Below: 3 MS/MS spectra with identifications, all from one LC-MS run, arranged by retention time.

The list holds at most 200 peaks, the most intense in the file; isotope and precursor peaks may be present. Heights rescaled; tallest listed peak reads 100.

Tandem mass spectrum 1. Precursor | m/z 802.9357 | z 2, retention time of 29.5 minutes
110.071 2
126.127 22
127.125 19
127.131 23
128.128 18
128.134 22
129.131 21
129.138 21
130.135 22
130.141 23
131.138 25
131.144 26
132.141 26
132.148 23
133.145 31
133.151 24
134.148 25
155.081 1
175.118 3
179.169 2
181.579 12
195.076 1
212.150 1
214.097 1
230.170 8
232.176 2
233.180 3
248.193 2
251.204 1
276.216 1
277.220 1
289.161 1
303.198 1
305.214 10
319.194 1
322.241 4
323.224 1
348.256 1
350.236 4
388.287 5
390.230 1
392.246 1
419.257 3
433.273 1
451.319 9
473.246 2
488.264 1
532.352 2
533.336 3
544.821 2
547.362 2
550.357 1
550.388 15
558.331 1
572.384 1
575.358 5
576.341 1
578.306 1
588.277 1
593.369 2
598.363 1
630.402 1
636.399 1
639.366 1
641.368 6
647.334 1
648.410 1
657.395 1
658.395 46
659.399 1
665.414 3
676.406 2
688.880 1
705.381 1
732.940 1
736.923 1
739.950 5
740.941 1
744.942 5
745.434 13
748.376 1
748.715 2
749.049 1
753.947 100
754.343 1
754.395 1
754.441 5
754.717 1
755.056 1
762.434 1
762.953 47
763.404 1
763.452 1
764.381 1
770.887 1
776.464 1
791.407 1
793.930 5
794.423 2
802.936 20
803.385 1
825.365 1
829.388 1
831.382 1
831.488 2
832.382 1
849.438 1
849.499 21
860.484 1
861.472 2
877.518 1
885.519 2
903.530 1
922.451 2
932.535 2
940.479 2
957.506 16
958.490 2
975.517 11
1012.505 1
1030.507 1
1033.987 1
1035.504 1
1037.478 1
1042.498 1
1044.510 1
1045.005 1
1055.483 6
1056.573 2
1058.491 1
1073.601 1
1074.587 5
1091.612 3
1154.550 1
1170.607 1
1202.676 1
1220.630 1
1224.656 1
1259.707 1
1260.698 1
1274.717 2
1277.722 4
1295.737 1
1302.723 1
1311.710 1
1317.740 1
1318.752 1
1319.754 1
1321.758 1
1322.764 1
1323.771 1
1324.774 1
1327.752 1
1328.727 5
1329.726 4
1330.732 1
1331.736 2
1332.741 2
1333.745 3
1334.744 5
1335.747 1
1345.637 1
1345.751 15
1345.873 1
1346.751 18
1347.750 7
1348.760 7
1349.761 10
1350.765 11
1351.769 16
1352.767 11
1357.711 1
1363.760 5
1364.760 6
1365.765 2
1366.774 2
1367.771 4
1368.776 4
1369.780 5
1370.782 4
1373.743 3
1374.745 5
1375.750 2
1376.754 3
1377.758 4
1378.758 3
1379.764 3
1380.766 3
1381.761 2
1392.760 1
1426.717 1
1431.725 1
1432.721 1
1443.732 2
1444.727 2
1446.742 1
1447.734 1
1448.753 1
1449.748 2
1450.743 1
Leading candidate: (tmtpro)-NRT(ph)PSDVK(tmtpro), 95%
Calculated mass: 1603.8580 Da | Matched intensity: 59% | Backbone bonds with an ion: 6 of 7
What each peak is:
tag reporter	126.127
tag reporter	127.125
tag reporter	127.131
tag reporter	128.128
tag reporter	128.134
tag reporter	129.131
tag reporter	129.138
tag reporter	130.135
tag reporter	130.141
tag reporter	131.138
tag reporter	131.144
tag reporter	132.141
tag reporter	132.148
tag reporter	133.145
tag reporter	133.151
tag reporter	134.148
tag ion	305.214
b1	419.257
y1	451.319
y7-H3PO4++	544.821
a2	547.362
y2	550.388
b2-NH3	558.331
b2	575.358
b3-H3PO4	658.395
b3-H3PO4 13C	659.399
y3	665.414
prec-H3PO4++	753.947
prec-H2O++	793.930
prec++	802.936
y5-H2O	831.488
y5	849.499
b5-H2O	922.451
y6-H3PO4	932.535
b6-H3PO4	957.506
y6-H2O	1012.505
y6	1030.507
b6-H2O	1037.478
b6	1055.483
b7-H3PO4	1056.573
b7	1154.550

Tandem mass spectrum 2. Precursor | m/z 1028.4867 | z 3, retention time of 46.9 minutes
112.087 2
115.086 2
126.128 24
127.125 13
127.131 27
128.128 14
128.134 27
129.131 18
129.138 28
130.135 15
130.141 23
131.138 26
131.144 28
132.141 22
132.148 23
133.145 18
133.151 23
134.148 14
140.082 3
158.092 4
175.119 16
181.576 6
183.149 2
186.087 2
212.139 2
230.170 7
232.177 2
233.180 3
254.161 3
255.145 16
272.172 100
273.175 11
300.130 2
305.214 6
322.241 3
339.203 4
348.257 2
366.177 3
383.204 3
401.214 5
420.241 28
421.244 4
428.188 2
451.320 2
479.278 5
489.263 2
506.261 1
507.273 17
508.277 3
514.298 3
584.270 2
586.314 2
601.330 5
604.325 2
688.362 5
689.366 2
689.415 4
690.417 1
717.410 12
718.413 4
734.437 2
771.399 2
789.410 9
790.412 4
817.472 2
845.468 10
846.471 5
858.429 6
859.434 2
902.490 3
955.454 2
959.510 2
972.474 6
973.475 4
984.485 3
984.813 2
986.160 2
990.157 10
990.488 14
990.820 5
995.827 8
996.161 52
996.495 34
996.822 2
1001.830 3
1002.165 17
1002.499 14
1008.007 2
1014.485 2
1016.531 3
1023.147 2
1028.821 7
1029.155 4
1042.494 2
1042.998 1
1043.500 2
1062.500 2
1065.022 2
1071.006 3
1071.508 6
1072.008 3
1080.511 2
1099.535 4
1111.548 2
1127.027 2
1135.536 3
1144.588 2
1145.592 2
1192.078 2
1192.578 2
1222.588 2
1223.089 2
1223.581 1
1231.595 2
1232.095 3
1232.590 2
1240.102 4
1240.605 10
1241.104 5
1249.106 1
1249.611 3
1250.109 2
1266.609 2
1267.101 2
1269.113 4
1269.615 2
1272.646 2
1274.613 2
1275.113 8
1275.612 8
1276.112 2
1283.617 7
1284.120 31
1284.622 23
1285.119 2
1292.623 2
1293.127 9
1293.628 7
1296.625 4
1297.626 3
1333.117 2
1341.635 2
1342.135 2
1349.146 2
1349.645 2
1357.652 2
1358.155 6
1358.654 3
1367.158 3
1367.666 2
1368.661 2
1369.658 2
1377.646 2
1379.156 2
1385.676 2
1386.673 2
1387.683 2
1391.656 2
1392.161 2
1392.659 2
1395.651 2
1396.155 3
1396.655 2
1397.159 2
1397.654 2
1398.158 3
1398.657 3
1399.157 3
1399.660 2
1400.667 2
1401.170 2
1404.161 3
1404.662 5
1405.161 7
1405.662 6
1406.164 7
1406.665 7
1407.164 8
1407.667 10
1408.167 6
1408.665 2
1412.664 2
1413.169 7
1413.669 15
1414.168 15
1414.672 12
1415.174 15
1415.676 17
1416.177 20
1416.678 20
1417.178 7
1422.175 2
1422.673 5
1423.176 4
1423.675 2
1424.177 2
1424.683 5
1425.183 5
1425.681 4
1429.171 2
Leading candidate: (tmtpro)-DSPLQGGGQQNSQAGQRNS(ph)TSSIEPR, 85%; alternatively (tmtpro)-DSPLQGGGQQNS(ph)QAGQRNSTSSIEPR, 5%; alternatively (tmtpro)-DSPLQGGGQQNSQAGQRNST(ph)SSIEPR, 5%
Calculated mass: 3082.4390 Da | Matched intensity: 54% | Backbone bonds with an ion: 17 of 25
What each peak is for the first candidate:
immonium R-NH3	112.087
tag reporter	126.128
tag reporter	127.125
tag reporter	127.131
tag reporter	128.128
tag reporter	128.134
tag reporter	129.131
tag reporter	129.138
tag reporter	130.135
tag reporter	130.141
tag reporter	131.138
tag reporter	131.144
tag reporter	132.141
tag reporter	132.148
tag reporter	133.145
tag reporter	133.151
tag reporter	134.148
y1-NH3	158.092
y1	175.119
internal-QG	186.087
y2-H2O	254.161
y2-NH3	255.145
y2	272.172
y2 13C	273.175
internal-QGGG	300.130
tag ion	305.214
internal-PLQ	339.203
y3-H2O	383.204
y3	401.214
b1	420.241
b1 13C	421.244
internal-GQQN	428.188
a2	479.278
b2-H2O	489.263
b2	507.273
b2 13C	508.277
y4	514.298
b3-H2O	586.314
y5	601.330
b3	604.325
y6	688.362
y6 13C	689.366
a4	689.415
a4 13C	690.417
b4	717.410
b4 13C	718.413
y7-H2O	771.399
y7	789.410
y7 13C	790.412
a5	817.472
b5	845.468
b5 13C	846.471
y8-H3PO4	858.429
y8-H3PO4 13C	859.434
b6	902.490
b7	959.510
y9-H3PO4	972.474
y9-H3PO4 13C	973.475
prec-H3PO4+++	995.827
b8	1016.531
y20-H3PO4++	1042.494
y20-H3PO4++ 13C	1042.998
y20-H3PO4++ 13C2	1043.500
y21-H3PO4++	1071.006
y21-H3PO4++ 13C	1071.508
y21-H3PO4++ 13C2	1072.008
b9	1144.588
b9 13C	1145.592
y24-H3PO4++	1240.102
y24-H3PO4++ 13C	1240.605
y24-H3PO4++ 13C2	1241.104
b10	1272.646
y25-H3PO4++	1283.617
b23-H3PO4++	1293.127
b23-H3PO4++ 13C	1293.628
b23-H2O++	1333.117
b24-H3PO4++	1357.652

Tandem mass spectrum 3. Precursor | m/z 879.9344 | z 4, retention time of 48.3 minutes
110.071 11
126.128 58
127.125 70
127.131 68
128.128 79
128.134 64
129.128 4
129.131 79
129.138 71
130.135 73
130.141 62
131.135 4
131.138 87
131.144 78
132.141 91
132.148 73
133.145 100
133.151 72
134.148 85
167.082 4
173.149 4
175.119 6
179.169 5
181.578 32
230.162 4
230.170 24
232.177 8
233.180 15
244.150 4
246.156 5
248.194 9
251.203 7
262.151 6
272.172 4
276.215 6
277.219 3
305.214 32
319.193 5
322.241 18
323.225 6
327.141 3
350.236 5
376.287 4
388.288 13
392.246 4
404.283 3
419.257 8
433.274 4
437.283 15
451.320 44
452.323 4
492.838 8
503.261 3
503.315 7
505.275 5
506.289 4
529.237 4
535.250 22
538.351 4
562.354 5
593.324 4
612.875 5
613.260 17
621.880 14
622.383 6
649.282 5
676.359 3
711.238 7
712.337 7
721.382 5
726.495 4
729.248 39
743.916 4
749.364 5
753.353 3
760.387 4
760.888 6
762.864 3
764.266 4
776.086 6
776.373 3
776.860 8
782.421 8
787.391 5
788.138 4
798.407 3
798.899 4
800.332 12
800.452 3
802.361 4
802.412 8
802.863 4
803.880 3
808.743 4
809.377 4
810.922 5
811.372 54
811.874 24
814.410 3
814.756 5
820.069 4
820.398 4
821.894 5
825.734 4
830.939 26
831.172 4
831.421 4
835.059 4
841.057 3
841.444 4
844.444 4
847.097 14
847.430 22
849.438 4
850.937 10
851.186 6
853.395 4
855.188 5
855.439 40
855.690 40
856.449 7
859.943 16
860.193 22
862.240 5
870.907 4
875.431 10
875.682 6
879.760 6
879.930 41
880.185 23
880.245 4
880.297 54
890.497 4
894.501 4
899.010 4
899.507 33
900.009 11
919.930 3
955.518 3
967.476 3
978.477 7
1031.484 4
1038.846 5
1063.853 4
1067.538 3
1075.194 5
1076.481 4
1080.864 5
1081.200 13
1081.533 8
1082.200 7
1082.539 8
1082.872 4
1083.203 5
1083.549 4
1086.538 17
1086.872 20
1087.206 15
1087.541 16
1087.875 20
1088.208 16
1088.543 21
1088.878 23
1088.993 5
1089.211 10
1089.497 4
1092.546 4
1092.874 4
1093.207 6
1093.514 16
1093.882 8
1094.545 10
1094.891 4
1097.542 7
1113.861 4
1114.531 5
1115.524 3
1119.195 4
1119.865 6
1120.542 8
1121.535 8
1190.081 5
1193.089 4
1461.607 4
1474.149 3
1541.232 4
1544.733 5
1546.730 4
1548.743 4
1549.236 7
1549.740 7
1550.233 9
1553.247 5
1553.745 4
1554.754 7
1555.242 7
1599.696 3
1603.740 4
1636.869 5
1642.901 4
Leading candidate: (tmtpro)-NSSQQEDSSRES(ph)PTLEDEETK(tmtpro)K(tmtpro), 98%
Calculated mass: 3515.7086 Da | Matched intensity: 60% | Backbone bonds with an ion: 15 of 21
What each peak is:
tag reporter	126.128
tag reporter	127.125
tag reporter	127.131
tag reporter	128.128
tag reporter	128.134
tag reporter	129.128
tag reporter	129.131
tag reporter	129.138
tag reporter	130.135
tag reporter	130.141
tag reporter	131.135
tag reporter	131.138
tag reporter	131.144
tag reporter	132.141
tag reporter	132.148
tag reporter	133.145
tag reporter	133.151
tag reporter	134.148
tag ion	305.214
b1	419.257
y1	451.320
y1 13C	452.323
y3++	492.838
b2	506.289
b3	593.324
y5-H2O++	612.875
y5++	621.880
y5++ 13C	622.383
b10++	712.337
b4	721.382
y7++	743.916
b11++	776.860
y8++	800.452
y15+++	808.743
b12-H3PO4++	811.372
b12-H3PO4++ 13C	811.874
b5-H2O	831.421
b5	849.438
prec-H3PO4++++	855.439
prec-H3PO4++++ 13C	855.690
prec-H2O++++	875.431
prec-NH3++++	875.682
prec++++	879.930
prec++++ 13C	880.185
y10-H2O++	890.497
y10++	899.507
y10++ 13C	900.009
b6	978.477
b16-H3PO4++	1031.484
b7-NH3	1076.481
b17-H3PO4++	1088.993
b17-H3PO4++ 13C	1089.497
b7	1093.514
y21-NH3++	1541.232

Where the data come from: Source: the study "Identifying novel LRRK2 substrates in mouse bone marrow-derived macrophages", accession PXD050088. Sample: Mus musculus. The study asks how the Parkinson's disease-linked LRRK2 G2019S variant, and a kinase-dead D1994A mutant, change LRRK2 substrate phosphorylation in mouse bone marrow-derived macrophages after lysosomal damage. Wild-type and mutant macrophages, untreated or treated with LLOMe, were compared by TMTpro 16-plex proteomics and phosphoproteomics with four replicates per condition. Experimental condition: material: bone marrow-derived macrophages. The peptides come from proteins digested with trypsin. Fragmentation was carried out by HCD, with Orbitrap Eclipse as the instrument.